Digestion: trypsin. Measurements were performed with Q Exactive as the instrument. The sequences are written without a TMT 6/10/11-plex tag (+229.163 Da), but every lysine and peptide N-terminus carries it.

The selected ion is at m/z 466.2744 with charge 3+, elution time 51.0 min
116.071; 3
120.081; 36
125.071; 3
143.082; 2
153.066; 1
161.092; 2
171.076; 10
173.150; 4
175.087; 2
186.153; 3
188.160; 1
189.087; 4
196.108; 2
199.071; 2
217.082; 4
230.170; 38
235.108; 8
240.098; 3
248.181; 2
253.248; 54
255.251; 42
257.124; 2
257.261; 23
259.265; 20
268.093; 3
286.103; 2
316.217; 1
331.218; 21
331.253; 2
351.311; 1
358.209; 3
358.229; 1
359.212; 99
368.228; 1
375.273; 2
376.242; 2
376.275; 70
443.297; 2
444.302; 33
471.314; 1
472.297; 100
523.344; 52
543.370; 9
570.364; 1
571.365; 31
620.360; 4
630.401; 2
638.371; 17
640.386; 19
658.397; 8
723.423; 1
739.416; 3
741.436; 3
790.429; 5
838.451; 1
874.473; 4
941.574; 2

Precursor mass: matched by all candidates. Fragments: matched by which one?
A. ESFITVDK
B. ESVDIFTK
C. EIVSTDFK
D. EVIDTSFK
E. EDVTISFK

C

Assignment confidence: 99%
Annotated peaks: 120.081 F immonium, 161.092 internal ST-CO, 171.076 internal ST-H2O, 189.087 internal ST, 199.071 internal TD-H2O, 217.082 internal TD, 230.170 tag ion, 331.218 a1, 359.212 b1, 376.275 y1, 444.302 a2, 472.297 b2, 523.344 y2, 543.370 a3, 571.365 b3, 620.360 y3-H2O, 630.401 a4, 638.371 y3, 640.386 b4-H2O, 658.397 b4, 739.416 y4, 741.436 b5-H2O, 874.473 b6